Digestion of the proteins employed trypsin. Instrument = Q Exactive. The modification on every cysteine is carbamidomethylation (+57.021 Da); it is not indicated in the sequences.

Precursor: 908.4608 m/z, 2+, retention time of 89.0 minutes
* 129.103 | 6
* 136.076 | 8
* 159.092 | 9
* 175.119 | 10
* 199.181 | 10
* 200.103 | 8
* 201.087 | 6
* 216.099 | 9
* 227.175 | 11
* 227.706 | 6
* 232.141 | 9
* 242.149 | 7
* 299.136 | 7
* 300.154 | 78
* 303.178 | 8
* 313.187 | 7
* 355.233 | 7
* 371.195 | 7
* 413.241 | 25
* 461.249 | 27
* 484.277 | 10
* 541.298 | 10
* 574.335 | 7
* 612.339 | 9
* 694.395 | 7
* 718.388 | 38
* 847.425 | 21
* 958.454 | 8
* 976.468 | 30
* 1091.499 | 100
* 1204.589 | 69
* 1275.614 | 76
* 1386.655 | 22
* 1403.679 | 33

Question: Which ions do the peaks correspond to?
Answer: 175.119 [y1 +R], 232.141 [y2 +G], 303.178 [y3 +A], 461.249 [y5 +SA], 574.335 [y6 +I], 718.388 [y8 +GS], 847.425 [y9 +E], 976.468 [y10 +E], 1091.499 [y11 +D], 1204.589 [y12 +I], 1275.614 [y13 +A], 1403.679 [y14 +Q], 300.154 [b3 +ADL], 413.241 [b4 +L], 541.298 [b5 +Q], 612.339 [b6 +A], 958.454 [y10-18], 1386.655 [y14-17], 199.181 [internal LL-28], 200.103 [internal QA], 227.175 [internal LL], 242.149 [internal LQ], 313.187 [internal LQA], 355.233 [internal LLQ]

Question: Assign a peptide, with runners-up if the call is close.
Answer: ADLLQAIDEEGSISAAGR
Confidence: secure, 99%

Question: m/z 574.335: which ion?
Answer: The signal at m/z 574.335 corresponds to y6, namely the last 6 residues (ISAAGR), charge 1+.

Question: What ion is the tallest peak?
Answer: What appears at m/z 1091.499 is y11, namely the last 11 residues (DEEGSISAAGR), charge 1+.

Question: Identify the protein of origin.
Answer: Putative transcriptional regulator, ModE family (Pden_2664, A1B5F7), residues 24 to 41.

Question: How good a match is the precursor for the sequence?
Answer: +3.3 ppm, based on a calculated m/z of 908.4578.